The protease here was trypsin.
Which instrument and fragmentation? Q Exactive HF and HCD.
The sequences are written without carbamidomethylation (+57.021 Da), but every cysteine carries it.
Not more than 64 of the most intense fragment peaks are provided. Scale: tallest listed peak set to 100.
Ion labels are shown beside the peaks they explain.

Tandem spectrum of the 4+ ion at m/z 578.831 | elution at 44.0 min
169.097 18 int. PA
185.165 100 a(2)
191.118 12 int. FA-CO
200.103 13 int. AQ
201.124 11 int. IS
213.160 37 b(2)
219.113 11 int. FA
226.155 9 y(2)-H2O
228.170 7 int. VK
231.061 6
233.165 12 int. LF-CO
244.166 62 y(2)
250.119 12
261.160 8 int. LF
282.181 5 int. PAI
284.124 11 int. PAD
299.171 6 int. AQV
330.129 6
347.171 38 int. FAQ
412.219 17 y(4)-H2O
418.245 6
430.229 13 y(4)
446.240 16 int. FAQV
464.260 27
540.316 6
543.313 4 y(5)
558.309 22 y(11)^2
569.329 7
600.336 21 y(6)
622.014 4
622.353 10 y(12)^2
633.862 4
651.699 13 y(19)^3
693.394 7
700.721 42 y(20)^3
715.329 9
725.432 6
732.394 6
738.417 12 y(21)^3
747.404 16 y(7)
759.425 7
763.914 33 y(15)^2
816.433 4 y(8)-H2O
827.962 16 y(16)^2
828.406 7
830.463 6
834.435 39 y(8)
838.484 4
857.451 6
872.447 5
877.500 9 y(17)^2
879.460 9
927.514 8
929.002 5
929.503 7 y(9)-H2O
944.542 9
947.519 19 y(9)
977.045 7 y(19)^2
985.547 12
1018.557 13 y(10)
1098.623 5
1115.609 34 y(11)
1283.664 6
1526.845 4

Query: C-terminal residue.
K, lysine.

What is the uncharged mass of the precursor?
Take the m/z, subtract 1.00728, multiply what remains by 4, and you get 2311.295 Da.

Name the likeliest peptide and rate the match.
VLFAQVKPADKPAISFGIGEPK 0.99

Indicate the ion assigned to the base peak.
m/z 185.165 is due to a(2), that is, the first 2 residues (VL), charge 1+, minus CO.

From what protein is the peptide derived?
Aminotransferase, class I and II (H16_A2065, Q0KA06), residues 18 to 39.

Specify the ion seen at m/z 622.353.
For m/z 622.353, the assignment is y(12)^2: the last 12 residues (KPAISFGIGEPK), charge 2+.

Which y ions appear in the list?
y2, y4, y5, y6, y7, y8, y9, y10, y11, y12, y15, y16, y17, y19, y20 and y21.